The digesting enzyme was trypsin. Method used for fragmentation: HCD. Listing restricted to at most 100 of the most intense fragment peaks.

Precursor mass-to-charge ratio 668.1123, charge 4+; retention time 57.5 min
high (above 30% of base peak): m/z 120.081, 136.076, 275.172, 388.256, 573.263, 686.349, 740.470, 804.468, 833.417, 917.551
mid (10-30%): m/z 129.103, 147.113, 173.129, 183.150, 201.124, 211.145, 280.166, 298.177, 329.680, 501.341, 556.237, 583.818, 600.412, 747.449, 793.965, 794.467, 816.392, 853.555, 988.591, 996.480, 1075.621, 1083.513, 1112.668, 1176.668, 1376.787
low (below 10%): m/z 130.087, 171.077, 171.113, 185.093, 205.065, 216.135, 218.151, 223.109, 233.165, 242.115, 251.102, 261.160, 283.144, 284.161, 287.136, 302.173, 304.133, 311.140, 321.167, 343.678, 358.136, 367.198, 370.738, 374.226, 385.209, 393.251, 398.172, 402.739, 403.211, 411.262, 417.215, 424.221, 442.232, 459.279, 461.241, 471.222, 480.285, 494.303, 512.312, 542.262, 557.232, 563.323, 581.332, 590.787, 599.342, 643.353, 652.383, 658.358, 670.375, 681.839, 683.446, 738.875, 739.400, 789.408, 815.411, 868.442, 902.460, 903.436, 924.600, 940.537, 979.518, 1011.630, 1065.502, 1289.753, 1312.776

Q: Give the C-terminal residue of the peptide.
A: It is lysine (K).

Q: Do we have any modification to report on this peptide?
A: Yes, the peptide bears oxidation on M19.

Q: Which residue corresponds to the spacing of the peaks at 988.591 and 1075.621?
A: The match is serine (S): gap 87.030, residue mass 87.032.

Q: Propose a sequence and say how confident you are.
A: SKENNIFYSPISITSALGM(+15.99)VLLGAK 99%

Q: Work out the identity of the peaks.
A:
- y(8), 804.468
- Imm-F, 120.081
- Imm-Y, 136.076
- b(6), 686.349
- y(8)-64, 740.470
- b(5), 573.263
- b(7), 833.417
- y(3), 275.172
- y(9), 917.551
- y(4), 388.256
- y(5), 501.341
- y(6), 600.412
- y(12), 1176.668
- internal-PI-28, 183.150
- internal-SPI, 298.177
- y(1)-18, 129.103
- y(11), 1075.621
- internal-SPI-18, 280.166
- b(8), 996.480
- b(9), 1083.513
- y(7), 747.449
- b(5)-17, 556.237
- y(16)^2+ 13C, 794.467
- y(1), 147.113
- y(9)-64, 853.555
- y(14), 1376.787
- internal-PI, 211.145
- y(2)-17, 201.124
- y(16)^2+, 793.965
- y(10), 988.591
- y(12)-64, 1112.668
- b(7)-17, 816.392
- b(6)^2+, 343.678
- b(7)^2+, 417.215
- y(9)^2+, 459.279
- internal-FY-28, 283.144
- y(11)-64, 1011.630
- y(1)-17, 130.087
- b(9)-18, 1065.502
- a(6), 658.358
- internal-GM(+15.99), 205.065
- internal-PISITS, 599.342
- internal-PISIT, 512.312
- y(7)-64, 683.446
- b(9)^2+, 542.262
- b(2), 216.135
- y(8)^2+, 402.739
- y(8)-64^2+, 370.738
- internal-FY, 311.140
- internal-YS, 251.102
- internal-SPIS, 385.209
- internal-FYS, 398.172
- internal-PISI, 411.262
- internal-GM(+15.99)V, 304.133
- y(13), 1289.753
- y(2), 218.151
- y(7)^2+, 374.226
- b(5)^2+, 287.136
- internal-SP, 185.093
- b(12)-18^2+, 681.839
- b(7)-18, 815.411
- internal-IF, 261.160
- internal-SIT-18, 284.161
- internal-YS-28, 223.109
- internal-LG, 171.113
- b(13)-17^2+, 738.875
- internal-ENNI, 471.222
- internal-ENN, 358.136
- internal-IF-28, 233.165
- internal-SIT, 302.173
- b(10)^2+, 590.787
- internal-YSPI, 461.241

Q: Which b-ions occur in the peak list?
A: b2, b5, b6, b7, b8, b9 and b10.

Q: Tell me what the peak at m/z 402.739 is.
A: You are looking at y(8)^2+ at m/z 402.739, which corresponds to the last 8 residues (GMVLLGAK), charge 2+.

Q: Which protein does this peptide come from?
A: Serpin B3 (SERPINB3, P29508), residues 22 to 46; the same sequence is also encoded elsewhere (other genes: 1).

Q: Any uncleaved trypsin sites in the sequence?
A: The chain stayed uncut after K2, which makes 1.